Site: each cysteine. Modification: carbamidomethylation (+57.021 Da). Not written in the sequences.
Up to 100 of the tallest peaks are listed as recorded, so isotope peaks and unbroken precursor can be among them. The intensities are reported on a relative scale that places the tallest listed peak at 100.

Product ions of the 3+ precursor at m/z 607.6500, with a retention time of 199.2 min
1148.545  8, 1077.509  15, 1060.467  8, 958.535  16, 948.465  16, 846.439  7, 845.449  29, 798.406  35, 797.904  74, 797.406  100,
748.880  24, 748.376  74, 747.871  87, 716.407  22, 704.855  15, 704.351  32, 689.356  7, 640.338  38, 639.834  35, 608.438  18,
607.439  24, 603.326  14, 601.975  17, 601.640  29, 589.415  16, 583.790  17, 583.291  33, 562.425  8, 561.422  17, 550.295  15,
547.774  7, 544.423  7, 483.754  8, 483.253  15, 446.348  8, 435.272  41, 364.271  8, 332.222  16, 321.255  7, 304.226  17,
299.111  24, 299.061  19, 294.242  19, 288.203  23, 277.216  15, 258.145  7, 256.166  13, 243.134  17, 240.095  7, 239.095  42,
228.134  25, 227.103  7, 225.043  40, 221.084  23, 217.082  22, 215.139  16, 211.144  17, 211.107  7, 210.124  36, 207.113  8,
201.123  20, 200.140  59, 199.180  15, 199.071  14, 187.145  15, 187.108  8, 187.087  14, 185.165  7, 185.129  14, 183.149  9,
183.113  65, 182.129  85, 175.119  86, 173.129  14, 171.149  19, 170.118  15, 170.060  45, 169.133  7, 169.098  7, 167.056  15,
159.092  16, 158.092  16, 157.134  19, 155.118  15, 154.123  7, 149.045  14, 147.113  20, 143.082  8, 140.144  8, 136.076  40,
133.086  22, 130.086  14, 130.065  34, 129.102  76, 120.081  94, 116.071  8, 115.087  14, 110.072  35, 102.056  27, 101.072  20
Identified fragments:
- a1, 101.072
- immonium E, 102.056
- immonium F, 120.081
- y1-17, 158.092
- y1, 175.119
- a2, 200.140
- b2-18, 210.124
- b2-17, 211.107
- b2, 228.134
- y2, 288.203
- y3, 435.272
- y7^2, 483.253
- y7^2+i, 483.754
- y8^2, 547.774
- y4, 550.295
- y9^2, 583.291
- y9^2+i, 583.790
- precursor-18^3, 601.640
- precursor-18^3+i, 601.975
- y10^2, 639.834
- y10^2+i, 640.338
- y11^2, 704.351
- y11^2+i, 704.855
- y12^2, 747.871
- y12^2+i, 748.376
- y12^2+2i, 748.880
- y13^2, 797.406
- y13^2+i, 797.904
- y13^2+2i, 798.406
- y7-17, 948.465
- y8-17, 1077.509
- y9-17, 1148.545
Peptide: QVVSELAECVRDFLR
Match probability: 0.99
Close rivals: none
Chemical formula: C78H129N23O25S; Monoisotopic mass: 1819.9251 Da; Mass error: +1.7 ppm; Explained intensity: 47%; Bonds covered: 11 of 14; Organism: Homo sapiens; Order taken from the database: Q1-V2, C9-R11

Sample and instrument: The sample was sourced from Homo sapiens. Sample conditions: material: peripheral blood mononuclear cells; treatment: inflammatory stimulation plus dexamethasone; extract: nuclear proteins; method: Q Exactive LC-MS/MS. Enzymatic digestion was performed using trypsin. The fragments were produced by HCD.